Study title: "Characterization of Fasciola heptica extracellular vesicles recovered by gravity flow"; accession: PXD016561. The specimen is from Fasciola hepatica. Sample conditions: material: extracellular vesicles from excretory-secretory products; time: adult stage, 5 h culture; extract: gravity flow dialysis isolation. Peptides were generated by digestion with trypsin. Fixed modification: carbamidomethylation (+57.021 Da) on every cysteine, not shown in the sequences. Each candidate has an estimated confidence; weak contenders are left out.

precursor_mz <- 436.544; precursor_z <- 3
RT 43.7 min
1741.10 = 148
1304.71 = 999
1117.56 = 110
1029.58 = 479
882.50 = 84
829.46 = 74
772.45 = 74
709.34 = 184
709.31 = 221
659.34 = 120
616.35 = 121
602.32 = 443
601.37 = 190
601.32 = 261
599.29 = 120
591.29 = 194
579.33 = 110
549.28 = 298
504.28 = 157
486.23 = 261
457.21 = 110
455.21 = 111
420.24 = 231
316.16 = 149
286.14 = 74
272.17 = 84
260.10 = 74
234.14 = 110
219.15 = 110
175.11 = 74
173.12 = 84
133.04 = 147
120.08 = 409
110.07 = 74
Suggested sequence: LQDELCESVSK
Assignment confidence: probable, 90%
Other possibilities: none
PTMs: only the fixed ones; Molecular formula: C53H90N14O22S; Theoretical neutral mass: 1306.6075 Da; Share of listed intensity explained: 17%; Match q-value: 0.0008; Organism: Fasciola hepatica; Measured neutral mass: 1306.610 Da; Order not fixed by the main ion series: L1-L5, S8-V9, S10-K11
Peak labels: 234.14 (y2), 420.24 (y4), 549.28 (y5), 709.31 (y6), 599.29 (b5), 133.04 (imm. C(cam))